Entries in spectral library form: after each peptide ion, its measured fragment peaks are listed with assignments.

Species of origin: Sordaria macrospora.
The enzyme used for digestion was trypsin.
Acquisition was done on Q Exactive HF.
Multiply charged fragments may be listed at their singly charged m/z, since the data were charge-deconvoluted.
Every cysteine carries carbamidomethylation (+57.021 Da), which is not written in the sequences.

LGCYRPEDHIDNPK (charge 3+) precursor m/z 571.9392
129.103;149(y1-H2O)  133.043;70(immonium C(cam))  136.076;108(immonium Y)  147.113;89(y1)  159.076;72
171.113;64(b2)  173.129;46  175.120;137  201.123;63  226.155;88(y2-H2O)
240.134;86  244.166;309(y2)  259.142;76  266.125;81  272.161;47
306.118;66  324.130;264  347.204;91  358.210;144(y3)  367.173;61
401.214;54  452.189;139  460.292;87  473.237;123(y4)  494.211;55(b4)
539.220;93  543.290;140  556.284;90  586.320;130(y5)  613.306;172
616.339;54  642.354;54  660.397;49  678.806;55(b11++)  692.326;83
712.369;91  723.378;83(y6)  744.399;71  756.401;175  813.422;187
821.323;53  878.345;149  881.460;121  885.447;179  923.484;88
941.473;94  957.513;70  984.503;49  991.433;104(b8)  998.448;159
1011.461;75  1067.522;165  1100.491;149(a9)  1123.531;53  1125.558;58
1128.479;50  1128.490;139(b9)  1243.522;162  1357.550;56  1357.571;163
1543.693;220(y12)  1565.672;61  1582.700;206(y13-H2O)  1600.720;999(y13)
Certainty: 99%

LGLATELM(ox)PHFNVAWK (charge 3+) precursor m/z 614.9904
129.103;119(y1-H2O)  130.087;110(y1-NH3)  136.076;121  143.118;164(a2)  145.098;56(int AT-CO)
147.113;178(y1)  155.082;68(int AT-H2O)  157.134;74(int LA-CO)  159.092;256(immonium W)  171.113;241(b2)
173.092;92(int AT)  173.129;97  175.119;82  180.102;62  185.129;67(int LA)
197.129;83  215.140;94(int EL-CO)  231.098;129(int TE)  235.120;55(int PH)  242.150;90(int GLA)
243.133;45(int EL)  261.127;47(int LM(ox))  284.123;81(int ATE-H2O)  284.198;191(b3)  302.136;63(int ATE)
333.192;229(y2)  344.182;105(int TEL)  404.229;120(y3)  415.221;67(int LATE)  483.692;49
503.293;48(y4)  567.312;50(b6-H2O)  595.300;96(int PHFNV)  617.343;88(y5)  648.350;47
666.339;138(int PHFNVA)  744.868;137(y12++)  745.396;247  764.412;140(y6)  799.400;47
852.416;72  901.472;234(y7)  920.364;71  938.377;63  998.522;999(y8)
1056.503;91  1081.562;180(y9-CH4SO)  1100.615;77  1145.559;155(y9)  1156.552;47
1227.578;47  1258.636;170(y10)  1305.677;55  1323.688;65(y11-CH4SO)  1369.675;83(y11-H2O)
1424.735;164(y12-CH4SO)  1495.774;113(y13-CH4SO)  1497.757;55  1541.764;95(y13-H2O)  1559.774;203(y13)
1665.871;66(y15-CH4SO)  1729.867;76(y15)  1824.800;91  1842.814;97
Certainty: 99%

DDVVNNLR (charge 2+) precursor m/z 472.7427
70.066;98  72.082;999(immonium V)  84.045;65  84.081;52  86.097;303(immonium L/I)
88.040;99(a1)  102.055;93  104.054;110  110.072;55  117.102;68
129.103;160  130.087;49  136.076;89  143.118;58  147.113;99
158.093;64(y1-NH3)  171.150;125  175.120;279(y1)  181.061;99  185.056;254
187.107;52  199.072;55  199.180;75  203.067;184(a2)  209.104;170
211.107;42  213.088;125  214.118;26(int VN)  217.082;212  223.274;42
228.135;88(int NL)  229.093;24(int NN)  231.061;415(b2)  232.141;27  245.076;42
260.197;226  284.123;61  288.203;61(y2)  294.182;96  302.134;64(a3)
321.155;42  322.187;95  326.171;58  330.130;218(b3)  338.183;126
393.222;27  402.245;107(y3)  462.245;46  467.224;78  480.258;46
499.261;63(y4-NH3)  516.290;757(y4)  538.263;135  587.346;46  591.286;49
598.330;46(y5-NH3)  615.358;918(y5)  669.299;54  700.331;100  714.427;191(y6)
716.394;149  718.334;50  738.322;115  749.361;24
Certainty: 99%